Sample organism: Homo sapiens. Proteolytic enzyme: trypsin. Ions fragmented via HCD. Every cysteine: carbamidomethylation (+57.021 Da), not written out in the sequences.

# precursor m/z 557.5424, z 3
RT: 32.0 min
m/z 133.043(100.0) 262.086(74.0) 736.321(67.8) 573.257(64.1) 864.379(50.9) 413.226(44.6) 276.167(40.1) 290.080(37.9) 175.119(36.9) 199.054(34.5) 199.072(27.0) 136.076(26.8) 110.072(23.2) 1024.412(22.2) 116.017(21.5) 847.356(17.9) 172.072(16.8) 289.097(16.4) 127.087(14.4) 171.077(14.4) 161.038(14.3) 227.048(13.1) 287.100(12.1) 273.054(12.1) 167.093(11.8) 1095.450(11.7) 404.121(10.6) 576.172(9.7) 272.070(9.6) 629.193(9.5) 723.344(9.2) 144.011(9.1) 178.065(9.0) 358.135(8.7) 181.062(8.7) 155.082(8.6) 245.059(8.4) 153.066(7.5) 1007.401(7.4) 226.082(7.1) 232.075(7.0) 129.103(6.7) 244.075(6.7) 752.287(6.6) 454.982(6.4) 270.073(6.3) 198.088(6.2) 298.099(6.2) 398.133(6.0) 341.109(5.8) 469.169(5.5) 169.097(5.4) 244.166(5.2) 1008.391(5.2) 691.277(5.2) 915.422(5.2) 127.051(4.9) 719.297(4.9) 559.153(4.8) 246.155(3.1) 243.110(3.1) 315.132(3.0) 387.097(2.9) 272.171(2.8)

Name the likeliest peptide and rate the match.
CENGDACQYCHTR [secure]

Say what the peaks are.
imm H at 110.072 | a1 at 133.043 | imm Y at 136.076 | int(NG) at 172.072 | y1 at 175.119 | int(AC) at 232.075 | a2 at 262.086 | b2-H2O at 272.070 | y2 at 276.167 | int(NGD) at 287.100 | int(CQ) at 289.097 | b2 at 290.080 | int(CH) at 298.099 | int(NGDA) at 358.135 | b3-NH3 at 387.097 | b3 at 404.121 | y3 at 413.226 | y4 at 573.257 | b5 at 576.172 | b6-H2O at 629.193 | y11^2+ at 691.277 | y5-NH3 at 719.297 | y5 at 736.321 | y6-NH3 at 847.356 | y6 at 864.379 | y7 at 1024.412 | y8 at 1095.450

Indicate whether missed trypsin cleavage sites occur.
None.

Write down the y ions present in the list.
y1, y2, y3, y4, y5, y6, y7, y8 and y11.